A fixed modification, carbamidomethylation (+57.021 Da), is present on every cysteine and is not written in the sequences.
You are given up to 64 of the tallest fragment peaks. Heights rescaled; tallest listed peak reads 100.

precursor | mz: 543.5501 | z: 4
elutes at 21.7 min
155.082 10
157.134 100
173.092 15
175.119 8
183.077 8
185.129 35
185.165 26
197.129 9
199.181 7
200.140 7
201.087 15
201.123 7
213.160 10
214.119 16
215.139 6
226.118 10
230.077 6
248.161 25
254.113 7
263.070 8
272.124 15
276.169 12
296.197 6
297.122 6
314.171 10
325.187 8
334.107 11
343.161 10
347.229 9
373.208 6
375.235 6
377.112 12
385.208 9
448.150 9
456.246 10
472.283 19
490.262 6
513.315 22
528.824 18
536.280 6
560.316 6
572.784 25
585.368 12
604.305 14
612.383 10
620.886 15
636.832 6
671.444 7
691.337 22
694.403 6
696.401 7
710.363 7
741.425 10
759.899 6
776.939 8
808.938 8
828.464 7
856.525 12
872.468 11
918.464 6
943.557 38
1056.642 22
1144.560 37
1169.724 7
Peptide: AIEAAVNDM(+15.99)ALISGQKPVVTK
Assignment confidence: almost certain, 99%
Other contenders: none in contention
Molecular formula: C94H163N25O31S
Monoisotopic mass: 2170.1668 Da
Mass error: +2.1 ppm
Explained intensity: 61%
Bonds covered: 14 of 20
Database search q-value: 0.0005
Source protein: Large ribosomal subunit protein uL5 (rplE, A3DJI4)
Residues: 51-71
Protein's organism: Acetivibrio thermocellus
Precursor neutral mass: 2170.171 Da
Peak labels: {"a2": 157.134, "int. EA-CO": 173.092, "int. EA-H2O": 183.077, "b2": 185.129, "int. PV": 197.129, "int. EA": 201.087, "int. IS": 201.123, "int. VN": 214.119, "y4-NH3 2+": 215.139, "int. ND": 230.077, "y2": 248.161, "int. EAA-H2O": 254.113, "int. DM(+15.99)": 263.070, "int. EAA": 272.124, "int. PVV": 296.197, "b3": 314.171, "int. DM(+15.99)A": 334.107, "y3": 347.229, "int. NDM(+15.99)": 377.112, "b4": 385.208, "int. NDM(+15.99)A": 448.150, "b5": 456.246, "y9 2+": 472.283, "y10 2+": 528.824, "y11 2+": 585.368, "y12 2+": 620.886, "y6": 671.444, "y13 2+": 694.403, "y15-CH4SO 2+": 776.939, "y15 2+": 808.938, "y8": 856.525, "y9": 943.557, "y10": 1056.642, "y11": 1169.724}

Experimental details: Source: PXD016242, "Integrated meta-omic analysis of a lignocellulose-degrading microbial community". Conditions of this sample: organism: SEM1b microbial consortium (Ruminiclostridium thermocellum, Coprothermobacter proteolyticus, Methanothermobacter thermautotrophicus and others); material: cells from culture; medium: spruce cellulose medium; time: 13 h. Protease for the digest: trypsin. Peptides were fragmented with HCD and the spectra were recorded on Q Exactive.